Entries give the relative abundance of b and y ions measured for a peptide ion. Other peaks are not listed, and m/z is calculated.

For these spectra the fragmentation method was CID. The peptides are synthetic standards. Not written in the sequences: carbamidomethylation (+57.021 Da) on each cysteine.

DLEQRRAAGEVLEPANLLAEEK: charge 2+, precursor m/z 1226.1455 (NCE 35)
mz=476.235 int=2 (y4)
mz=589.319 int=2 (y5)
mz=642.321 int=2 (b5)
mz=702.403 int=2 (y6)
mz=734.381 int=5 (b13(2+))
mz=756.401 int=5 (y14(2+))
mz=798.422 int=2 (b6)
mz=816.446 int=5 (y7)
mz=818.426 int=2 (b15(2+))
mz=875.448 int=7 (b16(2+))
mz=931.990 int=7 (b17(2+))
mz=983.539 int=9 (y18(2+))
mz=984.536 int=74 (y9)
mz=988.532 int=9 (b18(2+))
mz=997.517 int=5 (b9)
mz=1024.050 int=12 (b19(2+))
mz=1047.569 int=16 (y19(2+))
mz=1088.572 int=56 (b20(2+))
mz=1112.090 int=5 (y20(2+))
mz=1113.579 int=5 (y10)
mz=1126.560 int=7 (b10)
mz=1153.093 int=100 (b21(2+))
mz=1168.632 int=65 (y21(2+))
mz=1325.731 int=9 (y12)
mz=1338.712 int=9 (b12)
mz=1467.755 int=35 (b13)
mz=1653.869 int=5 (y16)
mz=1809.970 int=2 (y17)

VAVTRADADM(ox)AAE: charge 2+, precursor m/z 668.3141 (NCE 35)
mz=219.098 int=4 (y2)
mz=290.135 int=3 (y3)
mz=437.170 int=4 (y4)
mz=523.750 int=10 (b10(2+))
mz=527.330 int=7 (b5)
mz=552.197 int=11 (y5)
mz=559.269 int=51 (b11(2+))
mz=583.261 int=8 (y11(2+))
mz=594.788 int=100 (b12(2+))
mz=598.367 int=5 (b6)
mz=623.234 int=9 (y6)
mz=713.394 int=9 (b7)
mz=738.261 int=3 (y7)
mz=784.431 int=18 (b8)
mz=809.298 int=4 (y8)
mz=899.458 int=10 (b9)
mz=965.399 int=2 (y9)
mz=1046.494 int=11 (b10)
mz=1066.447 int=4 (y10)
mz=1117.531 int=19 (b11)
mz=1165.515 int=1 (y11)
mz=1188.568 int=7 (b12)

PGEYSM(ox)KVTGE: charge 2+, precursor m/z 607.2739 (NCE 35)
mz=205.082 int=9 (y2)
mz=284.124 int=27 (b3)
mz=306.130 int=18 (y3)
mz=405.198 int=9 (y4)
mz=447.187 int=73 (b4)
mz=465.715 int=100 (y8(2+))
mz=505.237 int=91 (b9(2+))
mz=533.293 int=27 (y5)
mz=534.219 int=55 (b5)
mz=558.747 int=27 (y10(2+))
mz=680.328 int=18 (y6)
mz=681.255 int=18 (b6)
mz=767.360 int=36 (y7)
mz=809.350 int=18 (b7)
mz=908.418 int=45 (b8)
mz=930.424 int=36 (y8)
mz=1009.466 int=18 (b9)
mz=1116.488 int=18 (y10)

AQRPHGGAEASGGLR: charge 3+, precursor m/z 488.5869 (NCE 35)
mz=175.119 int=4 (y1)
mz=200.103 int=2 (b2)
mz=201.627 int=3 (y4(2+))
mz=245.143 int=2 (y5(2+))
mz=280.661 int=1 (y6(2+))
mz=288.203 int=2 (y2)
mz=295.662 int=16 (b5(2+))
mz=324.172 int=15 (b6(2+))
mz=345.224 int=8 (y3)
mz=352.683 int=28 (b7(2+))
mz=356.204 int=14 (b3)
mz=388.202 int=46 (b8(2+))
mz=402.246 int=27 (y4)
mz=409.212 int=2 (y9(2+))
mz=437.723 int=2 (y10(2+))
mz=453.257 int=100 (b4)
mz=506.252 int=3 (y11(2+))
mz=531.757 int=15 (b11(2+))
mz=554.778 int=8 (y12(2+))
mz=560.315 int=60 (y6)
mz=588.779 int=8 (b13(2+))
mz=590.316 int=31 (b5)
mz=632.829 int=31 (y13(2+))
mz=645.321 int=4 (b14(2+))
mz=647.337 int=4 (b6)
mz=689.358 int=28 (y7)
mz=696.858 int=4 (y14(2+))
mz=704.359 int=3 (b7)
mz=760.395 int=8 (y8)
mz=775.396 int=4 (b8)
mz=817.416 int=10 (y9)
mz=874.438 int=16 (y10)
mz=904.438 int=1 (b9)

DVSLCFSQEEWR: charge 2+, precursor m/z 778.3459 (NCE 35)
mz=302.135 int=6 (b3)
mz=361.198 int=27 (y2)
mz=415.219 int=9 (b4)
mz=417.691 int=6 (y6(2+))
mz=490.241 int=21 (y3)
mz=491.225 int=6 (y7(2+))
mz=571.240 int=24 (y8(2+))
mz=575.249 int=21 (b5)
mz=619.283 int=36 (y4)
mz=627.782 int=24 (y9(2+))
mz=671.298 int=100 (y10(2+))
mz=720.832 int=9 (y11(2+))
mz=722.318 int=30 (b6)
mz=747.342 int=58 (y5)
mz=809.350 int=12 (b7)
mz=834.374 int=64 (y6)
mz=937.408 int=12 (b8)
mz=981.442 int=73 (y7)
mz=1066.451 int=18 (b9)
mz=1141.473 int=88 (y8)
mz=1195.494 int=21 (b10)
mz=1254.557 int=12 (y9)
mz=1341.589 int=9 (y10)
mz=1381.573 int=15 (b11)